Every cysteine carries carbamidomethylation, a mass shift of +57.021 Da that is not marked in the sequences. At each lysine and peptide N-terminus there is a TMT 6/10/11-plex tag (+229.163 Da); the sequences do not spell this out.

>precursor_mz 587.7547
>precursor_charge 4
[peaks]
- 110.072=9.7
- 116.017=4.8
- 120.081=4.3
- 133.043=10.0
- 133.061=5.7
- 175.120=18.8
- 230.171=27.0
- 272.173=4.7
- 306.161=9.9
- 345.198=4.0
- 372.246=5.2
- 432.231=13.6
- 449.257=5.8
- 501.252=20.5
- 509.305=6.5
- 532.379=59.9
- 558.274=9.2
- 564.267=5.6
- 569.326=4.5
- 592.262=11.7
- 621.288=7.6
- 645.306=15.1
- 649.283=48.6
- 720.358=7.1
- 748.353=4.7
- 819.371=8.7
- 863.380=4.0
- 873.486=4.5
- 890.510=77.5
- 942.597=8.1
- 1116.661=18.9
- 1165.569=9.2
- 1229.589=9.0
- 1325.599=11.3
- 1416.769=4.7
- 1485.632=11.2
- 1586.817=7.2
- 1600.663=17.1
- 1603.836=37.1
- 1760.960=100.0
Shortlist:
1) SDCGVDCCCDPTKCR - confident
Molecular formula: C84[13C]8H152N26[15N]2O33S5
Bond coverage: 9 of 14
From protein: Chromosome-associated kinesin KIF4A (KIF4A, O95239)
Taxon: Homo sapiens
Measured neutral mass: 2346.990 Da
Ions assigned: 133.043 immonium C(cam) | 175.120 y1 | 230.171 tag ion | 432.231 b2 | 564.267 a3 | 592.262 b3 | 621.288 a4 | 649.283 b4 | 720.358 a5 | 748.353 b5 | 863.380 b6 | 873.486 y5-NH3 | 890.510 y5 | 1165.569 y7 | 1325.599 y8 | 1485.632 y9 | 1600.663 y10

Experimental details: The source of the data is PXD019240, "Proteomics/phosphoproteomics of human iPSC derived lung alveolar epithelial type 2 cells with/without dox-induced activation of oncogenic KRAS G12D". The sample derives from Homo sapiens. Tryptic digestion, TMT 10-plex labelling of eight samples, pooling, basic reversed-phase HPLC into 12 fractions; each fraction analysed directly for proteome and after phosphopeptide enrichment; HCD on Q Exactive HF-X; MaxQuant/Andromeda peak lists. Conditions of this sample: strain: iPSC line with NKX2-1 GFP and SFTPC tdTomato reporters; material: iPSC-derived alveolar epithelial type 2 cells; genotype: doxycycline-inducible KRAS G12D in AAVS1; extract: whole proteome; tmt mix: doxycycline vs vehicle. Proteolysis was carried out with trypsin. Which instrument? Q Exactive HF-X. The peak lists were processed by MaxQuant, which moves fragments of known charge to their 1+ m/z.